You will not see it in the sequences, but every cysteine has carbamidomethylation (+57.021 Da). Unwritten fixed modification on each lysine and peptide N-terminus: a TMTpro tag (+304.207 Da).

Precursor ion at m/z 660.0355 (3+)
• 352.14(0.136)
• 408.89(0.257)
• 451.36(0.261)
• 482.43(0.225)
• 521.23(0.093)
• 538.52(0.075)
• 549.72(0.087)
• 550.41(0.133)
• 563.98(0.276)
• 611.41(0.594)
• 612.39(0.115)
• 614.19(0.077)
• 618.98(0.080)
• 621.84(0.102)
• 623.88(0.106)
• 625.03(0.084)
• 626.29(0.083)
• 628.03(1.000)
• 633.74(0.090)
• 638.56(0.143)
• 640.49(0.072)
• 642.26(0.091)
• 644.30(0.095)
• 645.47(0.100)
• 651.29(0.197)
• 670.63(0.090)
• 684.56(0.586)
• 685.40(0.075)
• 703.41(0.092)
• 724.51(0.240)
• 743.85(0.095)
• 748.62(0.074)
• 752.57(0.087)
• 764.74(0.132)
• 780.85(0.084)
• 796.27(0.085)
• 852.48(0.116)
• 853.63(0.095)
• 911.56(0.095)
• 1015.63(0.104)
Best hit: NFHIFYQICK
Assignment confidence: 0.99
PTMs: only the fixed ones; Formula: C81[13C]14H142N18[15N]4O21S; Calculated mass: 1977.0792 Da; Precursor error: +2.8 ppm; Share of listed intensity explained: 67%; Cleavages seen: 7 of 9; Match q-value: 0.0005; Protein: Unconventional myosin-XIX (MYO19, Q96H55); Protein's organism: Homo sapiens; Precursor neutral mass: 1977.085 Da; Residues whose order the peaks leave open: N1-H3
Assignments:
| m/z | ion |
|---|---|
| 628.03 | b7^2 |
| 611.41 | y2 |
| 684.56 | b8^2 |
| 563.98 | b6^2 |
| 451.36 | y1 |
| 408.89 | b4^2 |
| 724.51 | y3 |
| 482.43 | b5^2 |
| 638.56 | y7^2 |
| 352.14 | b3^2 |
| 764.74 | b9^2 |
| 852.48 | y4 |
| 612.39 | y2+i |
| 1015.63 | y5 |
| 703.41 | b3 |
| 618.98 | b7-H2O^2 |
| 538.52 | a2 |

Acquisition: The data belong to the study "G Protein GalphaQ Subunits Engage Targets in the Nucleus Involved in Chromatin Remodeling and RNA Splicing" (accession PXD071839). The sample was taken from Homo sapiens. Sample conditions: strain: HEK293A; material: cells; extract: streptavidin pulldown of biotinylated proteins; multiplexed conditions: Galphaq(Q209L)-TurboID, Galphaq(wild type)-TurboID, TurboID-CaaX control. Proteolysis: trypsin. MS instrument: Orbitrap Fusion | fragmentation: CID. Fragment m/z values are accurate only to about 0.5.